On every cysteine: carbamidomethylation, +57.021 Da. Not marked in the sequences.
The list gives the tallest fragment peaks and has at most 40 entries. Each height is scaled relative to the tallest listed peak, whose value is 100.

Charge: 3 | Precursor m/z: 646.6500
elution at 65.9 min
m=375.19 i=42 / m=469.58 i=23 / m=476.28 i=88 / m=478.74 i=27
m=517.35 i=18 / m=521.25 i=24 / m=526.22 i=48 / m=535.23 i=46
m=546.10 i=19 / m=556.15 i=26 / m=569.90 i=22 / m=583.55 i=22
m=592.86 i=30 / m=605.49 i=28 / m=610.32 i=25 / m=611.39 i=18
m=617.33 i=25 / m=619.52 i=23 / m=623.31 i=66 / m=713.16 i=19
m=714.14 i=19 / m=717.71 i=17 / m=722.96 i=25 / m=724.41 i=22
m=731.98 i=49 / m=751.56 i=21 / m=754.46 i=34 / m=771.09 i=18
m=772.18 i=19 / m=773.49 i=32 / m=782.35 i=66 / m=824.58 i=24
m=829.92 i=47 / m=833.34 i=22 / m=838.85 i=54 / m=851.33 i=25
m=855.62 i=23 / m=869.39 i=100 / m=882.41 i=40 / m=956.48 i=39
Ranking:
* GFHTIPSTDIS(fo)MFTLSR | probable
Modifications: formylation on S11; Chemical formula: C86H132N22O27S; Calculated monoisotopic mass: 1936.9353 Da; Error: -3.7 ppm; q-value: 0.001; Precursor neutral mass: 1936.928 Da
Fragment annotation: 375.19 [y(3) +LSR], 476.28 [y(4) +T], 623.31 [y(5) +F], 754.46 [y(6) +M], 869.39 [y(7) +S(fo)], 556.15 [b(5)], 956.48 [b(9)], 478.74 [b(9)++], 535.23 [b(10)++ +I], 592.86 [b(11)++ +S(fo)], 731.98 [b(13)++ +MF], 782.35 [b(14)++ +T], 838.85 [b(15)++ +L], 882.41 [b(16)++ +S], 851.33 [y(7)-H2O], 526.22 [b(10)-H2O++], 722.96 [b(13)-H2O++], 773.49 [b(14)-H2O++]

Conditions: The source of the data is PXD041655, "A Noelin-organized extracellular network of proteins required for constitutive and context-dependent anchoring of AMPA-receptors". The study covers Mus musculus and Rattus norvegicus. Sample details: method: Orbitrap Elite, nanoLC-MS/MS, CID top-10, positive; genotype: wild type; treatment: affinity purification with anti-GluA1-4 antibody mix. The protease used was trypsin. The data were collected using CID fragmentation. The fragment scans are low resolution (about ±0.5 m/z).